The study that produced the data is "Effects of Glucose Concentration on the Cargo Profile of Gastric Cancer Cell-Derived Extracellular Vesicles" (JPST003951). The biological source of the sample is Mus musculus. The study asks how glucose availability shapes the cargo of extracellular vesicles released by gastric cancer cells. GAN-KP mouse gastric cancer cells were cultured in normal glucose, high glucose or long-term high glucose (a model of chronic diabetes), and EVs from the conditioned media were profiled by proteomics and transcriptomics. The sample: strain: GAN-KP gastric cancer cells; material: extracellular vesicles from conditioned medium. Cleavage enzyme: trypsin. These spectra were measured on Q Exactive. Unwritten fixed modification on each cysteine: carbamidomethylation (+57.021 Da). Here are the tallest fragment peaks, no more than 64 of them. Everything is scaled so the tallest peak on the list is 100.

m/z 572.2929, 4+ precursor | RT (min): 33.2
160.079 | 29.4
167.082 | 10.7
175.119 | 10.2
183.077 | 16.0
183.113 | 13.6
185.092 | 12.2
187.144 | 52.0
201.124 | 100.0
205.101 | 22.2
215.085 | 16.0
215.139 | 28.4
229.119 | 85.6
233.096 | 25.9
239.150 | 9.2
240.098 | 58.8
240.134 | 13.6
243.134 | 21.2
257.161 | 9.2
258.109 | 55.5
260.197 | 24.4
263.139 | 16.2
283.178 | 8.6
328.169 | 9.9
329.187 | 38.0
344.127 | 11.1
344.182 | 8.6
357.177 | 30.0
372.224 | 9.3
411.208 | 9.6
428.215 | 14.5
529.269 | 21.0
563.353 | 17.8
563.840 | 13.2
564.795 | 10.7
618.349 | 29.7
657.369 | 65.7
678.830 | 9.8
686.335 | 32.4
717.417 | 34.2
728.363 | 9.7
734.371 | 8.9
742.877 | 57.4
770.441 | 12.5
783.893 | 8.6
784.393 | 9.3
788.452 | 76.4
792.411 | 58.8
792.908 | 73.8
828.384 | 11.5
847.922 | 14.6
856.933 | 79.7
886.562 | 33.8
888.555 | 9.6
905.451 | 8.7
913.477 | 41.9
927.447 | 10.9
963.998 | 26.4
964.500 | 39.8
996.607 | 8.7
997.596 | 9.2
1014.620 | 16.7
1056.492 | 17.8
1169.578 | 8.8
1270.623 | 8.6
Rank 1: VEMTLEVLNEREADERPAGK, 99%
Monoisotopic mass: 2285.1322 Da | Bonds covered: 10 of 19 | Source protein: Myoferlin (Myof, Q69ZN7)
Peak annotations:
m/z 372.224: y4
m/z 657.369: y6
m/z 329.187: y6²⁺
m/z 564.795: y10²⁺
m/z 686.335: y12²⁺
m/z 742.877: y13²⁺
m/z 792.411: y14²⁺
m/z 856.933: y15²⁺
m/z 913.477: y16²⁺
m/z 963.998: y17²⁺
m/z 229.119: b2
m/z 257.161: y3-H2O
m/z 734.371: y13-NH3²⁺
m/z 783.893: y14-NH3²⁺
m/z 847.922: y15-H2O²⁺
m/z 784.393: b7-H2O
m/z 201.124: a2
m/z 344.182: internal TLE
m/z 357.177: internal LNE
m/z 792.908: y14²⁺+i
m/z 964.500: y17²⁺+i